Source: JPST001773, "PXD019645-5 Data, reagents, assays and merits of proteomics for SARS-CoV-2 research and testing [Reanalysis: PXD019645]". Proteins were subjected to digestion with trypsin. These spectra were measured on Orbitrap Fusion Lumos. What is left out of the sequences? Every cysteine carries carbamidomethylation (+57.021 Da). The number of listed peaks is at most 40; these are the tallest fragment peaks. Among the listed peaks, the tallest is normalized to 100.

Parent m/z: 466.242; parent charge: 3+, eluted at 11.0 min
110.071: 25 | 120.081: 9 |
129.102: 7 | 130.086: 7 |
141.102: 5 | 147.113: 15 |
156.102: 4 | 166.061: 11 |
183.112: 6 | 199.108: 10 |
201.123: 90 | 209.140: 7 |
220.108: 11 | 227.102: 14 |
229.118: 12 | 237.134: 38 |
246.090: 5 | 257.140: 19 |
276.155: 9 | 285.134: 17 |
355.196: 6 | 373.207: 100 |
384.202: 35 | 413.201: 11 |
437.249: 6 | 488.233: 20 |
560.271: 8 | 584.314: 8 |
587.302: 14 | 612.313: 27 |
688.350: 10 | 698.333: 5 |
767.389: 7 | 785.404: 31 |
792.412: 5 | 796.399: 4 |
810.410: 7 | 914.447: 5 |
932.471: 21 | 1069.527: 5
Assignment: DLVHFPTVDPEK
How sure: confident, 99%
Modified residues: none | Elemental formula: C64H97N15O20 | Calculated mass: 1395.7034 Da | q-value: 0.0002 | Order taken from the database: D1-L2
Peak labels: 110.071 [immonium H], 120.081 [immonium F], 129.102 [y1-18], 130.086 [y1-17], 147.113 [y1], 199.108 [internal PT], 201.123 [a2], 209.140 [internal VH-28], 227.102 [internal PE], 229.118 [b2], 237.134 [internal VH], 257.140 [internal HF-28], 276.155 [y2], 285.134 [internal HF], 355.196 [y3-18], 373.207 [y3], 384.202 [y7-18^2+], 413.201 [internal PTVD], 488.233 [y4], 584.314 [a5], 587.302 [y5], 612.313 [b5], 688.350 [y6], 767.389 [y7-18], 785.404 [y7], 810.410 [b7], 932.471 [y8], 1069.527 [y9]